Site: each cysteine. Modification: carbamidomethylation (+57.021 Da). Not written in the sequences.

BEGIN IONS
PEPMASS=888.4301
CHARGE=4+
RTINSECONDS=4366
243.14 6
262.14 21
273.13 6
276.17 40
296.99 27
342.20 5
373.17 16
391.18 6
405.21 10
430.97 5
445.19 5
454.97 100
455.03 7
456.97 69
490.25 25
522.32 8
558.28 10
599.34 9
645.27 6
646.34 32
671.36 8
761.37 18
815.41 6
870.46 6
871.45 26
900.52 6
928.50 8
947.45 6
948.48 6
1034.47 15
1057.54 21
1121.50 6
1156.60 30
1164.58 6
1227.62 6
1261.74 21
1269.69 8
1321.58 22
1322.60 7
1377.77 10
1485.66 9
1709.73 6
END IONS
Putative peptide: LDISEIKEEVLQSTTGVSHYATDSWDGVVEDK - 0.90
Mods: none
Mass error: -2.4 ppm
Intensity explained: 38%
Source protein: Versican core protein (VCAN, P13611)
Position in protein: 450-481
Organism: Homo sapiens
Observed mass: 3549.691 Da
Order not fixed by the main ion series: L1-I3, S4-E5, K7-E8, Q12-Y20, A21-D23, G27-V28, D31-K32
Labelled peaks: 262.14 is y(2), 342.20 is b(3), 373.17 is y(3)-H2O, 391.18 is y(3), 445.19 is DISE internal, 490.25 is y(4), 558.28 is b(5), 646.34 is y(6), 671.36 is b(6), 761.37 is y(7), 928.50 is b(8), 947.45 is y(8), 1034.47 is y(9), 1057.54 is b(9), 1156.60 is b(10), 1269.69 is b(11), 1321.58 is y(12)

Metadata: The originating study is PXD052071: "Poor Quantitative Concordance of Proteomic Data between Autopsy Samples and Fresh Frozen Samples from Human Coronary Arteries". The sample derives from Homo sapiens. Recorded for this sample: material: left anterior descending coronary artery, proximal segment. The peptides result from digestion with trypsin. Instrument: Q Exactive HF (fragmentation by HCD).